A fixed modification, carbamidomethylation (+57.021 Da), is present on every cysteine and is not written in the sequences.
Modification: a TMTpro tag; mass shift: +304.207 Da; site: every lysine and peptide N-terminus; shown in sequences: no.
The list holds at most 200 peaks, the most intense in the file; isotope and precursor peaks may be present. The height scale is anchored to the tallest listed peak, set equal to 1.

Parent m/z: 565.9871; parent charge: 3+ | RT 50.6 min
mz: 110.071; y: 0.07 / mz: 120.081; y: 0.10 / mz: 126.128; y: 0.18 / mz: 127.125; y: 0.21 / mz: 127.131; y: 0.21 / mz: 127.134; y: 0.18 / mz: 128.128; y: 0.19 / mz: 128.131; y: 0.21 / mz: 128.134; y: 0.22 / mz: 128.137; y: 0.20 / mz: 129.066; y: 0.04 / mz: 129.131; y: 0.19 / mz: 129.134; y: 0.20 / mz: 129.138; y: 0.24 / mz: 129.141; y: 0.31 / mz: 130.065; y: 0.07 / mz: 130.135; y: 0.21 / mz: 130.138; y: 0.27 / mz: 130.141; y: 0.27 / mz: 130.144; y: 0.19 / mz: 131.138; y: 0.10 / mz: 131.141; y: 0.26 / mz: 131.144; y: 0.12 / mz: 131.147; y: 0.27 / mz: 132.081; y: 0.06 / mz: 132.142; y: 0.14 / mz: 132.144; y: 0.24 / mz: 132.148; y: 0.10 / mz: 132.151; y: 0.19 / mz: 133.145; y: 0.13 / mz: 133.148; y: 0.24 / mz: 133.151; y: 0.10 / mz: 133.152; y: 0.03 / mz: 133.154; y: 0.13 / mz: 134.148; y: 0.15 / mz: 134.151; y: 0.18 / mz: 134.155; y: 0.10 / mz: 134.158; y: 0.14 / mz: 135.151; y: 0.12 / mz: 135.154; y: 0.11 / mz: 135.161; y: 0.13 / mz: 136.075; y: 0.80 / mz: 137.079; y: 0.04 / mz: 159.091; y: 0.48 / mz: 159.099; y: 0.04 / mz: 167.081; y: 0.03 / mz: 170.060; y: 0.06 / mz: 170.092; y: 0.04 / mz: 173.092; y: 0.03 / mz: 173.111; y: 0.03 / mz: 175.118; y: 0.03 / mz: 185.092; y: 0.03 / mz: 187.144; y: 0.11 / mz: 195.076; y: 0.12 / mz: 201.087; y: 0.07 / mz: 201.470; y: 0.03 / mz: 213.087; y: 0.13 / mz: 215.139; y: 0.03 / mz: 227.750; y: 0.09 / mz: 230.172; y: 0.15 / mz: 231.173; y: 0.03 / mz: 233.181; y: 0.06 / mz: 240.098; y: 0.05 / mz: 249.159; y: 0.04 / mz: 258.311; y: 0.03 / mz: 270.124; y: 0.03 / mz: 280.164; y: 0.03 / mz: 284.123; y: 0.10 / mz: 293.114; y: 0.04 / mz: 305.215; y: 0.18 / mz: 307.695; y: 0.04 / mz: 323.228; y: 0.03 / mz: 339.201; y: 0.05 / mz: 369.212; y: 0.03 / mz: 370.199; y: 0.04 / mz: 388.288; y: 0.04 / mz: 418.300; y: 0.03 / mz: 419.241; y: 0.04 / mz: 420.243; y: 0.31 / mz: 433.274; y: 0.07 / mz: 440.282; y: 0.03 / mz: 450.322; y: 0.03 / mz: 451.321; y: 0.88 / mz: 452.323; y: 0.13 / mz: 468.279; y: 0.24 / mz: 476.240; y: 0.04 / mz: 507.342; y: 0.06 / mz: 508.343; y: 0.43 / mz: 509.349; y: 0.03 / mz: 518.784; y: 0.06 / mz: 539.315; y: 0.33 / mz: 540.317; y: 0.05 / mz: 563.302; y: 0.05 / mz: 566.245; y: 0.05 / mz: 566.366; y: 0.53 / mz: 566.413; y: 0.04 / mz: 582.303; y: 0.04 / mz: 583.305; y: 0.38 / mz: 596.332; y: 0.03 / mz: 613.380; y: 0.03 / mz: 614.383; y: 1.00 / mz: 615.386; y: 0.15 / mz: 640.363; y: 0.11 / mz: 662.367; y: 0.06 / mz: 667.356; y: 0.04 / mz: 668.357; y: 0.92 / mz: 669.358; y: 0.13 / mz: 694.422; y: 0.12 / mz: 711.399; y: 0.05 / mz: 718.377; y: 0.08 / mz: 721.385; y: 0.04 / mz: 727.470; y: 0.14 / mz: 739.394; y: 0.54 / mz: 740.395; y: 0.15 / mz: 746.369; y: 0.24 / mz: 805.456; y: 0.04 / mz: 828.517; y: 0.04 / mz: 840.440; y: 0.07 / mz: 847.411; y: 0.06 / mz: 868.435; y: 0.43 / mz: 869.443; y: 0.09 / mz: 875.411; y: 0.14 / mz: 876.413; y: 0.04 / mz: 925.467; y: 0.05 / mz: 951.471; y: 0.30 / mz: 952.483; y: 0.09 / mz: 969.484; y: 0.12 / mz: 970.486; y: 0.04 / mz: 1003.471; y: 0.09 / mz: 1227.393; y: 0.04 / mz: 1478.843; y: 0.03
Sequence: YAEAETLYK
Match confidence: secure
Molecular formula: C66[13C]14H124N12[15N]4O23 | Theoretical neutral mass: 1694.9376 Da | Backbone bonds with an ion: 8 of 8 | Protein match: Kinesin light chain 4 (KLC4, Q9NSK0) | Species: Homo sapiens | Precursor neutral mass: 1694.939 Da | Order not shown by the fragments: none
Fragment matches:
y_2: 614.383
b_3: 668.357
y_1: 451.321
immonium Y: 136.075
b_4: 739.394
b_5: 868.435
b_2: 539.315
reporter ion: 129.141
b_6-H2O: 951.471
reporter ion: 131.147
reporter ion: 130.141
reporter ion: 130.138
reporter ion: 131.141
b_1: 468.279
reporter ion: 129.138
reporter ion: 133.148
reporter ion: 132.144
reporter ion: 128.134
reporter ion: 130.135
reporter ion: 127.131
reporter ion: 127.125
reporter ion: 128.131
reporter ion: 128.137
reporter ion: 129.134
reporter ion: 128.128
reporter ion: 132.151
reporter ion: 130.144
reporter ion: 129.131
cleaved tag: 305.215
reporter ion: 126.128
reporter ion: 134.151
reporter ion: 127.134
b_4 13C: 740.395
reporter ion: 134.148
y_2 13C: 615.386
reporter ion: 132.142
reporter ion: 134.158
y_3: 727.470
b_3 13C: 669.358
reporter ion: 133.145
reporter ion: 133.154
reporter ion: 135.161
y_1 13C: 452.323
reporter ion: 131.144
b_6: 969.484
reporter ion: 135.151
internal TL-CO: 187.144
a_3: 640.363
reporter ion: 135.154
reporter ion: 132.148
reporter ion: 131.138
reporter ion: 134.155
reporter ion: 133.151
b_5 13C: 869.443
internal AE: 201.087
a_5: 840.440
a_4: 711.399
b_2 13C: 540.317
immonium Y 13C: 137.079
y_4: 828.517
b_6 13C: 970.486
b_4-H2O: 721.385
y_2++: 307.695
internal AE-CO: 173.092
a_1: 440.282
internal TL: 215.139
reporter ion: 133.152

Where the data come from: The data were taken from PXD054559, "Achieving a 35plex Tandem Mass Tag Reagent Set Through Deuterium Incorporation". The sample was obtained from Homo sapiens. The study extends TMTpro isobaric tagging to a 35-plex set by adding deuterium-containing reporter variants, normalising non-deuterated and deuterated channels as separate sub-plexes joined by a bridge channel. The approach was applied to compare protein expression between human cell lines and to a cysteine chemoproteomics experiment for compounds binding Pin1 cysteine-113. Sample details: material: cells. Proteolytic enzyme: trypsin. Fragmentation was carried out by HCD.